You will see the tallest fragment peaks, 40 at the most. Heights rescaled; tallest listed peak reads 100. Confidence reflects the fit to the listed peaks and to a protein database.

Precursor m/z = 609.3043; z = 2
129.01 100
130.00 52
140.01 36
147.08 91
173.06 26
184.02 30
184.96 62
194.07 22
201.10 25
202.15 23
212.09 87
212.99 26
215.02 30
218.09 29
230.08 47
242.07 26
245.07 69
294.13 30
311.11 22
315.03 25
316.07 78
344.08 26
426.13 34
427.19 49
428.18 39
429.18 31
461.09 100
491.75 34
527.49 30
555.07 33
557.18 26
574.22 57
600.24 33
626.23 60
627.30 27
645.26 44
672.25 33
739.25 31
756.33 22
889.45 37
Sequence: QTVDEALKDAQ
Certainty: 0.99
Calculated mass: 1216.5935 Da | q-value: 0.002 | Source protein: Maltose/maltodextrin-binding periplasmic protein (malE, P0AEX9) | Residues: 381-391 | Protein's organism: Escherichia coli | Precursor neutral mass: 1216.594 Da | Termini: one end was not made by the enzyme
Fragment annotation:
y1	147.08
y2	218.09
y4	461.09
y5	574.22
y6	645.26
y8	889.45
b2	230.08
y1-H2O	129.01
y2-NH3	201.10
y3-H2O	315.03
y5-NH3	557.18
y7-H2O	756.33
b2-H2O	212.09
b3-H2O	311.11
b4-H2O	426.13
b4-NH3	427.19
parent-H2O²⁺	600.24

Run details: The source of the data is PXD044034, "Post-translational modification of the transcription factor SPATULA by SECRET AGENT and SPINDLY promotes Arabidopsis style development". Sample origin: Arabidopsis thaliana. The study asks how the O-glycosyltransferases SECRET AGENT (O-GlcNAc) and SPINDLY (O-fucose) modify the transcription factor SPATULA during Arabidopsis style development. SPT–sYFP was immunoprecipitated from young inflorescences of a complementation line and of sec-5 and spy-3 mutant backgrounds, gel-separated, and the SPT band analysed for glycosylated N-terminal peptides; in vitro glycosylation assays were also analysed. Sample details: material: inflorescence. Proteolysis: trypsin. Acquisition details: instrument Orbitrap Fusion, fragmentation HCD. Fragment m/z values are accurate only to about 0.5.